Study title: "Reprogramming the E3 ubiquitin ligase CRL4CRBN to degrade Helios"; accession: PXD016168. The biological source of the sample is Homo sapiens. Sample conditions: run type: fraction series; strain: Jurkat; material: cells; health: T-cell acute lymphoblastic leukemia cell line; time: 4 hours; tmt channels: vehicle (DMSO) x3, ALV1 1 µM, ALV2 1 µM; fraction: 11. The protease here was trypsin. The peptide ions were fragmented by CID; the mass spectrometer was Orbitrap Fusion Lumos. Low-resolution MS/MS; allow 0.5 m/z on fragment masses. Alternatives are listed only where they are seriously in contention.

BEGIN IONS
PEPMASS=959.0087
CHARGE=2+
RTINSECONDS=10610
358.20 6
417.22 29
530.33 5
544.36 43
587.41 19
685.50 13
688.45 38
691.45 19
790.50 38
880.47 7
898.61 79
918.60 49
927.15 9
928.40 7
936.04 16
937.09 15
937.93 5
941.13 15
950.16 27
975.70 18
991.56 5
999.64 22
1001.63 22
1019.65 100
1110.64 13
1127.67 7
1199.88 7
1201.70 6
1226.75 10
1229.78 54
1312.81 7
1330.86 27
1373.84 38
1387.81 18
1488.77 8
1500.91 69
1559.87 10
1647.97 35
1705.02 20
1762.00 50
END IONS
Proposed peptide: [TMT6plex]-QADFVQTPITGIFGGH - 99%
PTMs: a TMT 6/10/11-plex tag on the N-terminus; Monoisotopic mass: 1915.9995 Da; Precursor error: +1.7 ppm; Matched intensity: 89%; Cleavages seen: 14 of 15; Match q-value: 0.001; Protein: Ubiquitin carboxyl-terminal hydrolase 10 (USP10, Q14694); Species: Homo sapiens; Precursor neutral mass: 1916.003 Da; Order taken from the database: P8-I9
Ions assigned: 1019.65 (b(7)), 898.61 (y(9)), 1500.91 (b(12)), 1229.78 (b(9)), 1762.00 (b(15)), 918.60 (b(6)), 544.36 (b(3)), 688.45 (y(7)), 790.50 (b(5)), 1373.84 (y(13)), 1647.97 (b(13)), 417.22 (y(4)), 950.16 (parent-18^2), 1330.86 (b(10)), 999.64 (y(10)), 1001.63 (b(7)-18), 1705.02 (b(14)), 587.41 (y(6)), 691.45 (b(4)), 1387.81 (b(11)), 1110.64 (y(11)-17), 1226.75 (y(12)), 1559.87 (y(15)), 1488.77 (y(14)), 880.47 (y(9)-18), 1127.67 (y(11)), 1312.81 (b(10)-18), 1201.70 (a(9)), 358.20 (b(1)), 530.33 (y(5)), 991.56 (a(7))